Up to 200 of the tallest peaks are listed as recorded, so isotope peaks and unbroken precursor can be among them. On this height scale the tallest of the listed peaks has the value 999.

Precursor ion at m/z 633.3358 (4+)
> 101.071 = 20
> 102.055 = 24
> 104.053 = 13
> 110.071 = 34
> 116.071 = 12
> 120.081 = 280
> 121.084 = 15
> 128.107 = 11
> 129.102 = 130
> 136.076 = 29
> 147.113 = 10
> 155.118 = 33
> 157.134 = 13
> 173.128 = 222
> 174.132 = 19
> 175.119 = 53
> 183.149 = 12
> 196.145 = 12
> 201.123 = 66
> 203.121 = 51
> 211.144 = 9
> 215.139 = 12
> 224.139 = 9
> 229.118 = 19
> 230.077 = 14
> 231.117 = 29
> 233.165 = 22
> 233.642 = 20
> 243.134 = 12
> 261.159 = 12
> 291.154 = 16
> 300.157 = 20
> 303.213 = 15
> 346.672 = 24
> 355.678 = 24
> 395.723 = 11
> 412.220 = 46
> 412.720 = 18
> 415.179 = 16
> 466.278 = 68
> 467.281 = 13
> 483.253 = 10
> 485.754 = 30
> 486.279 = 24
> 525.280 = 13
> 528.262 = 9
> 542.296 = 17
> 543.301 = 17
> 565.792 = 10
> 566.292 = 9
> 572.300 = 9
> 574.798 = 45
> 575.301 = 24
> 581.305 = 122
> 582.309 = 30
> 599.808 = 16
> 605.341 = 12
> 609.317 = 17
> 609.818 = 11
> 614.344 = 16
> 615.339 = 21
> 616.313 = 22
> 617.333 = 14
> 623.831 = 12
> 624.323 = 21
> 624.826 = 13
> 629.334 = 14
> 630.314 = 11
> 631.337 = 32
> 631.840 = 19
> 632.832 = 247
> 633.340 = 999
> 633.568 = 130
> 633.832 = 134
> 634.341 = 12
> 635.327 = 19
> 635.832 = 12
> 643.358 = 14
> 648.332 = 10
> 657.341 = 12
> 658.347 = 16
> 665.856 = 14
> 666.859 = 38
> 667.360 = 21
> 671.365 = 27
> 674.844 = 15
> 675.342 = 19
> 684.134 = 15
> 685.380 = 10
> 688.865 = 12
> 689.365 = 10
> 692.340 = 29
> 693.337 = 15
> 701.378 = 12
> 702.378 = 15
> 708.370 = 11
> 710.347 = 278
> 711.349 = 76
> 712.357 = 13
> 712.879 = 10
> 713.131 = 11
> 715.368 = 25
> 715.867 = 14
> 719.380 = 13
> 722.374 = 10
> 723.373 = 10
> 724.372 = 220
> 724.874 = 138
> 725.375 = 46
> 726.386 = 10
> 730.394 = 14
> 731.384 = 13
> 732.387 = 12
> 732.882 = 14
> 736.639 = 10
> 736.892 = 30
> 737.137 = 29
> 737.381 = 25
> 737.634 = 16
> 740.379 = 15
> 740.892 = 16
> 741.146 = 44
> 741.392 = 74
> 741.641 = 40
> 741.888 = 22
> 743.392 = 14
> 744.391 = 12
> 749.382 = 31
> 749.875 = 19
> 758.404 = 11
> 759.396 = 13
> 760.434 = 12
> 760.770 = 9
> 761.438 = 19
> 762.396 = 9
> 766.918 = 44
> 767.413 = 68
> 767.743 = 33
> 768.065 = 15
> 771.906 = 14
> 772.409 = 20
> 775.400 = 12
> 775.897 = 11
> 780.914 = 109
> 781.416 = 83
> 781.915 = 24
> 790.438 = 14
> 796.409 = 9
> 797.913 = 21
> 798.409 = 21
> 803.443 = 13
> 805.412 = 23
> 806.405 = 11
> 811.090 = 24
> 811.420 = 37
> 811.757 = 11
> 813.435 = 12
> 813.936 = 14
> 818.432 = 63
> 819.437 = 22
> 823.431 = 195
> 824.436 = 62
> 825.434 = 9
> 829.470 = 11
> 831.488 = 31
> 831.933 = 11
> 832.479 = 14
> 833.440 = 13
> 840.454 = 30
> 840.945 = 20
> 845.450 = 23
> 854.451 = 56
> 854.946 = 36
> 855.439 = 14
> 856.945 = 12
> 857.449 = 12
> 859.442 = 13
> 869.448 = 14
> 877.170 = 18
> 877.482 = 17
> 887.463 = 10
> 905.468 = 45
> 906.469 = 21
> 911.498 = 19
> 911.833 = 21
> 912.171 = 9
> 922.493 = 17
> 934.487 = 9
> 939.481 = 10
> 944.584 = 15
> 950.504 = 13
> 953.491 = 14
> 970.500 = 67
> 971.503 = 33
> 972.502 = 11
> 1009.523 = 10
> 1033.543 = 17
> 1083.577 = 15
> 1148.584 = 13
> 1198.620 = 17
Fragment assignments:
175.119 y1
303.213 y2
466.278 y3
233.642 y3 2+
581.305 y4
291.154 y4 2+
710.347 y5
355.678 y5 2+
823.431 y6
412.220 y6 2+
970.500 y7
485.754 y7 2+
1083.577 y8
542.296 y8 2+
1198.620 y9
599.808 y9 2+
635.327 y10 2+
749.382 y12 2+
813.435 y13 2+
856.945 y14 2+
767.413 y19 3+
811.090 y20 3+
231.117 b2
614.344 b5
671.365 b6
818.432 b7
905.468 b8
1148.584 b10
574.798 b10 2+
631.337 b11 2+
666.859 b12 2+
724.372 b13 2+
483.253 b13 3+
780.914 b14 2+
854.451 b15 2+
692.340 y5-H2O
346.672 y5-H2O 2+
740.379 y12-H2O 2+
887.463 b8-H2O
565.792 b10-H2O 2+
658.347 b12-NH3 2+
715.368 b13-H2O 2+
771.906 b14-H2O 2+
772.409 b14-NH3 2+
845.450 b15-H2O 2+
203.121 a2
790.438 a7
201.123 internal DL-CO
215.139 internal LE-CO
229.118 internal DL
233.165 internal LF-CO
243.134 internal LE
261.159 internal LF
300.157 internal DLA
415.179 internal DLAD
101.071 immonium Q
102.055 immonium E
104.053 immonium M
120.081 immonium F
136.076 immonium Y
121.084 immonium F isotope
412.720 y6 2+ isotope
467.281 y3 isotope
566.292 b10-H2O 2+ isotope
575.301 b10 2+ isotope
582.309 y4 isotope
631.840 b11 2+ isotope
635.832 y10 2+ isotope
667.360 b12 2+ isotope
693.337 y5-H2O isotope
711.349 y5 isotope
712.357 y5 2nd isotope
715.867 b13-H2O 2+ isotope
724.874 b13 2+ isotope
725.375 b13 2+ 2nd isotope
767.743 y19 3+ isotope
781.416 b14 2+ isotope
781.915 b14 2+ 2nd isotope
811.420 y20 3+ isotope
811.757 y20 3+ 2nd isotope
813.936 y13 2+ isotope
819.437 b7 isotope
824.436 y6 isotope
825.434 y6 2nd isotope
854.946 b15 2+ isotope
857.449 y14 2+ isotope
906.469 b8 isotope
971.503 y7 isotope
972.502 y7 2nd isotope
Top hit: VMVRQGFSKDLADLFLEDYKR
Conf.: very strong
PTMs: none
Elemental formula: C114H180N30O33S
Backbone bonds with an ion: 18 of 20
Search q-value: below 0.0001
Taxon: Akkermansia muciniphila
Measured neutral mass: 2529.314 Da
Stretches of unproven order: V3-Q5

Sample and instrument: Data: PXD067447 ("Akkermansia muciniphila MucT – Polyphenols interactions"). Sample source (organism): Akkermansia muciniphila ATCC BAA-835. Sample conditions: strain: MucT (ATCC BAA-835); material: cells; medium: basal medium; treatment: vehicle control; time: 12 h. Digestion was done with trypsin. How were the spectra acquired? On Orbitrap Exploris 480, using HCD.